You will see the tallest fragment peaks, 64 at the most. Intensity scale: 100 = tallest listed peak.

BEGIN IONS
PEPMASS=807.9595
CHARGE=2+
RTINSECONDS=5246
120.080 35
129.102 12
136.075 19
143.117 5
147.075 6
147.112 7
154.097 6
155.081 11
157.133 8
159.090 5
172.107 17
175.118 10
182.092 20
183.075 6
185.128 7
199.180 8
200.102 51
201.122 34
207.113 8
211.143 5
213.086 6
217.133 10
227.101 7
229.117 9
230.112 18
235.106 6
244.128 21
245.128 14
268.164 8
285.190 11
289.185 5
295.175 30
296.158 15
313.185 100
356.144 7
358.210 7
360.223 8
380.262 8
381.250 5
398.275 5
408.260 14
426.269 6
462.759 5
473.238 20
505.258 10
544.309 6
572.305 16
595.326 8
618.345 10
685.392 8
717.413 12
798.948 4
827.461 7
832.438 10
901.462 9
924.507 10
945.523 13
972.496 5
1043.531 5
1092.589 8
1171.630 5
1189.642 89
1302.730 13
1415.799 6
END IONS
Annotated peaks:
y1	147.112
y3	289.185
y5	505.258
y6	618.345
y7	717.413
y8	832.438
y9	945.523
y10	1092.589
y11	1189.642
y11^2	595.326
y12	1302.730
y13	1415.799
b2	200.102
b3	313.185
b4	426.269
y1-H2O	129.102
y2-NH3	201.122
y11-H2O	1171.630
b2-H2O	182.092
b2-NH3	183.075
b3-H2O	295.175
b3-NH3	296.158
b4-H2O	408.260
a2	172.107
a3	285.190
a4	398.275
p-H2O^2	798.948
internal AI-CO	157.133
internal AI	185.128
internal IP	211.143
internal PF-CO	217.133
internal LD	229.117
internal PF	245.128
internal IPF	358.210
internal PFLD	473.238
internal PFLDV	572.305
internal PFLDVL	685.392
F immonium	120.080
ID: QAIIPFLDVLTDAAK
Assignment confidence: 99%
Monoisotopic mass: 1613.9029 Da
Cleavages seen: 11 of 14
Source protein: Shikimate dehydrogenase (NADP(+)) (PHATRDRAFT_45535, B7FY07)
Residues: 586-600
Protein's organism: Phaeodactylum tricornutum

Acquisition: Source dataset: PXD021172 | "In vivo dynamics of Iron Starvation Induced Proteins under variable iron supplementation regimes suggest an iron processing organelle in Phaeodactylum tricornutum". Species of origin: Phaeodactylum tricornutum. Conditions of this sample: material: cells. The sample was digested using trypsin. The data come from Q Exactive Plus.